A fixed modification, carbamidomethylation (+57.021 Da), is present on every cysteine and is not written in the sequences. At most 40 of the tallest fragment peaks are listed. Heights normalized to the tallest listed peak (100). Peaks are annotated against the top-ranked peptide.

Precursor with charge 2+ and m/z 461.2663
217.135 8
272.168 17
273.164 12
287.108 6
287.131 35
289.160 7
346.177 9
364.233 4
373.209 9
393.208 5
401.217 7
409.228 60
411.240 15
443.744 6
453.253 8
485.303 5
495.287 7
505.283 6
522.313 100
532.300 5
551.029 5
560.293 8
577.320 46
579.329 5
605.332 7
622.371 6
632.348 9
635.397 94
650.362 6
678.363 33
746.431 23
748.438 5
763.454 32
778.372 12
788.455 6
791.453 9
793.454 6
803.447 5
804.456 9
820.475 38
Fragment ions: 272.168 (y2+), 409.228 (y3+), 522.313 (y4+), 635.397 (y5+), 763.454 (y6+), 820.475 (y7+), 287.131 (b3+), 650.362 (b6+), 505.283 (y4-NH3+), 746.431 (y6-NH3+), 803.447 (y7-NH3+), 495.287 (b5-H2O+), 632.348 (b6-H2O+), 364.233 (int. LIH)
Proposed peptide: TGQLIHPR
Estimated probability: 99%
Could also be: none
Formula: C40H68N14O11; Theoretical neutral mass: 920.5192 Da; Intensity explained: 63%; Bond coverage: 6 of 7; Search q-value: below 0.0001; Protein's organism: Caulobacter vibrioides; Observed mass: 920.518 Da; Order not fixed by the main ion series: P7-R8

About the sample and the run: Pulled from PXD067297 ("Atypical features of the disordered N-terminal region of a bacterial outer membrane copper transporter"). This sample is of Caulobacter vibrioides NA1000 origin. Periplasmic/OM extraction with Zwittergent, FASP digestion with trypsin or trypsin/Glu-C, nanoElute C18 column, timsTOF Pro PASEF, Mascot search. Experimental condition: strain: NA1000; medium: PYE. Digest: trypsin. Mass spectrometer used: timsTOF Pro.